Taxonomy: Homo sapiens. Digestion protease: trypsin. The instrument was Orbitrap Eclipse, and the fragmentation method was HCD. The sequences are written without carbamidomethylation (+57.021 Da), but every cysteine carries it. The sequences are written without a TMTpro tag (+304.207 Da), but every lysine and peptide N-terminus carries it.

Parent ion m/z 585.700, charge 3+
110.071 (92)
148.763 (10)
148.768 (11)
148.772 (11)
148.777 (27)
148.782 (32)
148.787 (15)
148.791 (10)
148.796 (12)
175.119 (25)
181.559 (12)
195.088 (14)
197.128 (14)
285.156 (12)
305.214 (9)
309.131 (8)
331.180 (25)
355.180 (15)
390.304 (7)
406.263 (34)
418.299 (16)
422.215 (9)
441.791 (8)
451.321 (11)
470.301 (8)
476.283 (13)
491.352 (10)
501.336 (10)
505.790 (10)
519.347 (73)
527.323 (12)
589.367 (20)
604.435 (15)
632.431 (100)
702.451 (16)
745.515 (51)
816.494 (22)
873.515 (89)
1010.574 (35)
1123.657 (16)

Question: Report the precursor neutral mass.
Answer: It comes to 1754.078 Da, via (m/z − 1.00728) × 3.

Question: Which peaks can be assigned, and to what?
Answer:
- y1, 175.12
- y4, 476.28
- y5, 589.37
- y6, 702.45
- y7, 816.49
- y8, 873.52
- y9, 1010.57
- y9^2, 505.79
- y10, 1123.66
- b1, 406.26
- b2, 519.35
- b3, 632.43
- b4, 745.52
- b5^2, 441.79
- b6^2, 470.30
- b7^2, 527.32
- b2-H2O, 501.34
- a2, 491.35
- a3, 604.44
- internal HG, 195.09
- internal GNI, 285.16
- internal HGN, 309.13
- internal LHGN, 422.22
- imm H, 110.07
- whole tag, 305.21

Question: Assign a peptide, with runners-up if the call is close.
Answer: TLLLHGNIITSLR [very strong]

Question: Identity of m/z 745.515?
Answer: m/z: 745.515 | Ion: b4 | Description: the first 4 residues (TLLL), charge 1+

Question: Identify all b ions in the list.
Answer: b1, b2, b3, b4, b5, b6 and b7.

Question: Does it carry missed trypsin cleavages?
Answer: It has none.